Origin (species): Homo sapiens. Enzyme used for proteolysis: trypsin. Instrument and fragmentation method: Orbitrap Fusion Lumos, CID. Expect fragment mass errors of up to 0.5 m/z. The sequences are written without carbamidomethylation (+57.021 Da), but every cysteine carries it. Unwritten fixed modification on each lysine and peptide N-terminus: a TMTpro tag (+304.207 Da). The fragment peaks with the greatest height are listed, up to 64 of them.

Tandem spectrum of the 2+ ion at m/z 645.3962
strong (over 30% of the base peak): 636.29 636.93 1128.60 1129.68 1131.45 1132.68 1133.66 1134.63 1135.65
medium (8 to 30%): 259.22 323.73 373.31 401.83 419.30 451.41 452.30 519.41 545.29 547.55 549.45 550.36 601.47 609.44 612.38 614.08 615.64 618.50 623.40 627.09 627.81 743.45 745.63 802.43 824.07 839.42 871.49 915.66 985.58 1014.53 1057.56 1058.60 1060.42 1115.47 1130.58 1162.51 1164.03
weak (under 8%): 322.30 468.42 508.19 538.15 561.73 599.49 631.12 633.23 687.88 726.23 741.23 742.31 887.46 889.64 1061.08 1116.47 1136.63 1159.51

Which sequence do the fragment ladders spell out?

Precursor m/z 645.3962 at 2+ works out to 1288.778 Da neutral mass.

The y series is read from the C-terminus and starts from water plus a proton (19.018):
y? 545.29: +526.27 = a gap that this step does not resolve
y? 743.45: +198.16 = a gap, perhaps P + T, or V + V
y? 871.49: +128.04 = Q
The last y ion falls 418.30 short of MH+, which corresponds to N with the terminal +304.21

b ladder (N-terminus first), start = proton (1.007):
b1 419.30: +418.29 = N with the terminal +304.21
b? 802.43: +383.13 = a gap that this step does not resolve
b? 915.66: +113.23 = L/I
b? 1014.53: +98.87 = V
b? 1115.47: +100.94 = T
Whole peptide (MH+, less water) minus the last b ion: 156.30 = R

Given the precursor mass, the b ion at 802.43 and the y ion at 545.29 break bonds that are 56.93 apart: G

Putting the steps together: NQ<198.16>GLVTR. This is not a full sequence. Mass does not tell L from I, so L stands for either.

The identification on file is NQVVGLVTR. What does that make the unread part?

VV accounts for the 198.16 gap (calc. 198.137).
Peptide mass: 1288.779 Da (calculated).

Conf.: 99%
Peak annotations:
m/z 419.30: b1
m/z 519.41: a2
m/z 545.29: y5
m/z 618.50: a3
m/z 636.29: precursor-H2O++
m/z 743.45: y7
m/z 802.43: b5
m/z 871.49: y8
m/z 887.46: a6
m/z 915.66: b6
m/z 1014.53: b7
m/z 1115.47: b8
m/z 1116.47: b8 13C